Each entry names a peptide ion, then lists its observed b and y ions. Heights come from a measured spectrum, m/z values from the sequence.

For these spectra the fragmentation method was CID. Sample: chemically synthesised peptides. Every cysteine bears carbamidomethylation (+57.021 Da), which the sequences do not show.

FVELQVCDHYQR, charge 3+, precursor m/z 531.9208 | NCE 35
152.09(1) (y2++)
175.12(1) (y1)
247.14(77) (b2)
302.15(3) (y4++)
303.18(2) (y2)
359.67(3) (y5++)
376.19(23) (b3)
439.68(20) (y6++)
466.24(3) (y3)
489.22(59) (y7++)
489.27(59) (b4)
553.25(57) (y8++)
564.76(1) (b9++)
603.30(6) (y4)
609.79(100) (y9++)
617.33(8) (b5)
646.29(1) (b10++)
710.32(1) (b11++)
716.40(4) (b6)
718.33(2) (y5)
723.84(63) (y11++)
876.43(1) (b7)
878.36(3) (y6)
977.43(3) (y7)
991.46(1) (b8)
1105.48(1) (y8)
1128.51(1) (b9)
1218.57(1) (y9)

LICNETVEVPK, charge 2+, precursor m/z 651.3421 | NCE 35
227.18(9) (b2)
244.17(35) (y2)
286.18(1) (y5++)
343.23(16) (y3)
387.21(10) (b3)
401.22(2) (y7++)
458.24(1) (y8++)
472.28(18) (y4)
501.25(3) (b4)
538.26(100) (y9++)
571.34(9) (y5)
594.80(9) (y10++)
630.29(10) (b5)
672.39(20) (y6)
731.34(3) (b6)
801.44(9) (y7)
830.41(6) (b7)
915.48(32) (y8)
959.45(12) (b8)
1058.52(44) (b9)
1075.51(74) (y9)
1155.57(1) (b10)
1188.59(1) (y10)

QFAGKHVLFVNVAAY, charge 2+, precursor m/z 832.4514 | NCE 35
253.12(1) (y2)
276.13(2) (b2)
324.16(3) (y3)
347.17(2) (b3)
404.19(1) (b4)
423.22(2) (y4)
441.25(1) (b8++)
532.29(3) (b5)
537.27(12) (y5)
564.32(3) (b10++)
566.81(1) (y10++)
621.34(7) (b11++)
636.34(8) (y6)
659.37(6) (y12++)
669.35(4) (b6)
670.88(22) (b12++)
694.89(6) (y13++)
706.40(55) (b13++)
741.91(100) (b14++)
768.42(13) (b7)
768.42(13) (y14++)
783.40(12) (y7)
881.50(12) (b8)
896.49(8) (y8)
995.56(2) (y9)
1028.57(13) (b9)
1127.64(24) (b10)
1132.61(5) (y10)
1241.68(3) (b11)
1260.71(1) (y11)
1317.73(4) (y12)
1340.75(3) (b12)
1388.77(2) (y13)
1411.78(1) (b13)
1482.82(1) (b14)

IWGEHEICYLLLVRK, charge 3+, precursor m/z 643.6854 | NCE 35
201.64(1) (y3++)
258.19(1) (y4++)
300.17(6) (b2)
303.21(2) (y2)
312.15(1) (b5++)
314.73(2) (y5++)
357.19(2) (b3)
371.27(1) (y6++)
376.67(1) (b6++)
402.28(6) (y3)
433.21(1) (b7++)
452.80(2) (y7++)
486.23(2) (b4)
513.23(3) (b8++)
515.37(13) (y4)
532.82(2) (y8++)
589.36(2) (y9++)
594.76(5) (b9++)
623.29(2) (b5)
628.45(19) (y5)
651.30(2) (b10++)
653.88(2) (y10++)
707.84(2) (b11++)
722.41(14) (y11++)
741.53(5) (y6)
752.34(2) (b6)
764.39(1) (b12++)
786.93(4) (y12++)
815.44(100) (y13++)
865.42(2) (b7)
891.97(6) (b14++)
904.60(3) (y7)
908.48(21) (y14++)
1025.45(2) (b8)
1064.63(1) (y8)
1177.71(1) (y9)
1188.51(3) (b9)
1301.60(2) (b10)
1306.76(1) (y10)
1414.68(1) (b11)
1443.81(1) (y11)
1626.83(1) (b13)

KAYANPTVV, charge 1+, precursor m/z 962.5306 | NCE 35
363.20(1) (b3)
415.26(7) (y4)
434.24(4) (b4)
529.30(3) (y5)
548.28(9) (b5)
600.34(1) (y6)
645.34(5) (b6)
746.38(8) (b7)
763.40(1) (y7)
834.44(2) (y8)
845.45(100) (b8)

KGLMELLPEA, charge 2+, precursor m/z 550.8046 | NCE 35
186.12(1) (b2)
219.10(1) (y2)
280.15(1) (b5++)
299.21(1) (b3)
316.15(59) (y3)
393.23(1) (b7++)
429.23(6) (y4)
430.25(2) (b4)
441.76(4) (b8++)
506.28(19) (b9++)
542.32(1) (y5)
559.29(1) (b5)
671.36(1) (y6)
672.37(8) (b6)
785.46(100) (b7)
802.40(1) (y7)
882.51(2) (b8)
915.49(1) (y8)
972.51(1) (y9)
1011.55(4) (b9)

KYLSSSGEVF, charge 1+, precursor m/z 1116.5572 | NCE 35
394.20(1) (y3)
405.25(2) (b3)
451.22(1) (y4)
492.28(3) (b4)
538.25(1) (y5)
579.31(4) (b5)
625.28(1) (y6)
666.35(4) (b6)
712.31(2) (y7)
723.37(5) (b7)
825.40(3) (y8)
852.41(31) (b8)
951.48(100) (b9)
988.46(2) (y9)

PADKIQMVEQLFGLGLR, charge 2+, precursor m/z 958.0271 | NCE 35
284.12(5) (b3)
288.20(1) (y2)
345.22(16) (y3)
412.22(27) (b4)
442.24(1) (b8++)
452.27(1) (y8++)
458.31(6) (y4)
515.33(43) (y5)
525.30(25) (b5)
566.33(1) (y10++)
627.33(1) (b11++)
653.36(18) (b6)
662.40(50) (y6)
695.88(1) (y12++)
729.38(2) (b13++)
752.42(2) (y13++)
775.48(28) (y7)
784.40(28) (b7)
814.43(1) (b15++)
816.47(21) (y14++)
870.97(1) (b16++)
873.98(12) (y15++)
883.47(44) (b8)
903.54(37) (y8)
909.50(6) (y16++)
1012.51(19) (b9)
1032.58(83) (y9)
1131.65(68) (y10)
1140.57(16) (b10)
1253.66(28) (b11)
1262.69(71) (y11)
1390.75(100) (y12)
1400.72(33) (b12)
1457.75(8) (b13)
1503.84(38) (y13)
1570.83(25) (b14)
1627.85(3) (b15)
1631.93(1) (y14)
1740.94(7) (b16)
1746.96(1) (y15)
1817.99(1) (y16)

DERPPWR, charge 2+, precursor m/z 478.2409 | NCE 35
175.12(3) (y1)
245.08(1) (b2)
278.16(1) (y4++)
298.15(1) (b5++)
356.21(17) (y5++)
361.20(1) (y2)
391.19(1) (b6++)
401.18(6) (b3)
420.73(100) (y6++)
458.25(1) (y3)
498.23(1) (b4)
555.30(17) (y4)
595.28(1) (b5)
711.40(1) (y5)
781.36(4) (b6)
840.45(1) (y6)

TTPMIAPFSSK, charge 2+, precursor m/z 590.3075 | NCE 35
203.10(3) (b2)
234.14(2) (y2)
300.16(1) (b3)
321.18(1) (y3)
431.20(1) (b4)
468.25(1) (y4)
489.26(100) (y9++)
539.78(1) (y10++)
544.28(2) (b5)
565.30(2) (y5)
615.32(1) (b6)
636.34(4) (y6)
749.42(5) (y7)
859.44(1) (b8)
880.46(1) (y8)
946.47(1) (b9)
977.51(11) (y9)
1033.50(1) (b10)

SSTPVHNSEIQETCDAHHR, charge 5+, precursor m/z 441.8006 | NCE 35
150.42(1) (y3+++)
174.10(1) (y4+++)
175.07(6) (b2)
175.12(6) (y1)
212.44(1) (y5+++)
225.12(1) (y3++)
260.64(4) (y4++)
276.12(1) (b3)
299.46(2) (y7+++)
305.15(1) (b6++)
312.18(2) (y2)
318.15(2) (y5++)
342.48(7) (y8+++)
362.17(1) (b7++)
373.17(5) (b4)
385.16(13) (y9+++)
398.17(12) (y6++)
405.69(3) (b8++)
448.69(17) (y7++)
465.87(2) (y11+++)
470.21(36) (b9++)
472.24(2) (b5)
494.88(5) (y12+++)
513.21(100) (y8++)
520.27(3) (y4)
526.75(27) (b10++)
532.90(6) (y13+++)
577.24(19) (y9++)
578.59(9) (y14+++)
590.78(5) (b11++)
609.30(1) (b6)
611.61(1) (y15+++)
631.94(3) (b17+++)
633.79(1) (y10++)
635.30(2) (y5)
655.30(2) (b12++)
677.63(1) (b18+++)
677.64(1) (y17+++)
705.83(1) (b13++)
723.34(1) (b7)
741.82(1) (y12++)
795.33(1) (y6)
810.37(1) (b8)
878.88(1) (b16++)
896.38(1) (y7)
916.91(1) (y15++)
939.42(4) (b9)
947.41(1) (b17++)
1052.50(1) (b10)